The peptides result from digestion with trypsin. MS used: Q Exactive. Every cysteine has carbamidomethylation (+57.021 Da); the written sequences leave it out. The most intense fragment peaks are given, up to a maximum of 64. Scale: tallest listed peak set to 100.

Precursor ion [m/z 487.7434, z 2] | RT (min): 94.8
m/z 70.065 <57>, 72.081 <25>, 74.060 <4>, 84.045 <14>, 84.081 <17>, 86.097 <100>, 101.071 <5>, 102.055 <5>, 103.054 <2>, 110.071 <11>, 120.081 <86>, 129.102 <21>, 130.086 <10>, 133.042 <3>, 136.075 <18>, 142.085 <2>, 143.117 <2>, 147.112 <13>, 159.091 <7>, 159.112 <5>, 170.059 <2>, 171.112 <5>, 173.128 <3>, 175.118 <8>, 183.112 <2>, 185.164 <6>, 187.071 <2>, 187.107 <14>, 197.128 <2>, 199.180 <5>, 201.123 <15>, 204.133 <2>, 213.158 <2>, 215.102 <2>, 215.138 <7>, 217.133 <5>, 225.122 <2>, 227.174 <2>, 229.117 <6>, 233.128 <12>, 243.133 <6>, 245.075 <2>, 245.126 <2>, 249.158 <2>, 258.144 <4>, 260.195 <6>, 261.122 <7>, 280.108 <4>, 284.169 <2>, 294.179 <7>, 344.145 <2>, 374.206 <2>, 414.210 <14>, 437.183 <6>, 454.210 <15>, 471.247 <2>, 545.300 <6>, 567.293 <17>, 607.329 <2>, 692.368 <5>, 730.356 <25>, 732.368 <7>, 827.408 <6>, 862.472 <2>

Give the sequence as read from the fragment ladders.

The precursor is at m/z 487.7434, its charge is 2+, and its neutral mass is 973.472 Da.

The y series is read from the C-terminus and starts from water plus a proton (19.018):
y1 147.112: +128.094 = K
y2 294.179: +147.067 = F
y3 454.210: +160.031 = C(+57.02)
y4 567.293: +113.083 = L/I
y5 730.356: +163.063 = Y
y6 827.408: +97.052 = P
MH+ minus the last y ion: 147.07 = F

We match the spectrum to FPYLCFK, calculated mass 973.473 Da. Note that the steps do not separate L from I.

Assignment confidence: 99%
Annotated peaks: 70.07 = immonium P; 84.08 = immonium K-NH3; 86.10 = immonium L/I; 120.08 = immonium F; 129.10 = y1-H2O; 130.09 = y1-NH3; 133.04 = immonium C(cam); 136.08 = immonium Y; 147.11 = y1; 217.13 = a2; 233.13 = int. PY-CO; 245.13 = b2; 261.12 = int. PY; 294.18 = y2; 374.21 = int. PYL; 414.21 = y6++; 437.18 = y3-NH3; 454.21 = y3; 567.29 = y4; 730.36 = y5; 827.41 = y6